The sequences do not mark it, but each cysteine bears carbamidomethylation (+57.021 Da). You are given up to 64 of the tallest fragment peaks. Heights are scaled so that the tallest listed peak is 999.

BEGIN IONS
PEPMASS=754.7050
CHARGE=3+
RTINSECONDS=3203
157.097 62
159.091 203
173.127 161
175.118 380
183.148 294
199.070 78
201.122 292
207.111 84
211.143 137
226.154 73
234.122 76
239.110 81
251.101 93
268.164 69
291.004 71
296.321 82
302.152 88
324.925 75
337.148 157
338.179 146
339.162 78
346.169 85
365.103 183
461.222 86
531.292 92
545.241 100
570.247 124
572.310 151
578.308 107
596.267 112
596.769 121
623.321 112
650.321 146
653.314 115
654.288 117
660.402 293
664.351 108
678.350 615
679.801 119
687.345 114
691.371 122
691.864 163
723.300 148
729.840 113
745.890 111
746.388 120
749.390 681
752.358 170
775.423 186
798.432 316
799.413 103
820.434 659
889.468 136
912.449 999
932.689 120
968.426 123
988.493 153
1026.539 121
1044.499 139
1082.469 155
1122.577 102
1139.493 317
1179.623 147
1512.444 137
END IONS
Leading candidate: PRPNSAEESNGPIYAFENLR isolated at M+1
How sure: probable, 90%
Other contenders: none
Mods: none
Monoisotopic mass: 2260.0873 Da
Matched intensity: 36%
Backbone bonds with an ion: 10 of 19
From protein: Cartilage intermediate layer protein 1 (CILP, O75339)
Residues: 881-900
Organism: Homo sapiens
Measured neutral mass: 2261.093 Da (M+1 peak)
Order not shown by the fragments: P1-A6, E8-S9, P12-I13, E17-L19
What each peak is:
  175.12 y1
  531.29 y4
  678.35 y5
  749.39 y6
  912.45 y7
  1122.58 y9
  1179.62 y10
  623.32 b6
  752.36 b7
  968.43 b9
  1082.47 b10
  1139.49 b11
  570.25 b11^2+
  268.16 internal GPI

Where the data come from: Sampled organism(s): Homo sapiens. Sample details: material: urine; method: MStern blot, Q Exactive, 75 min gradient, DDA. The protease here was trypsin. Method used for fragmentation: HCD.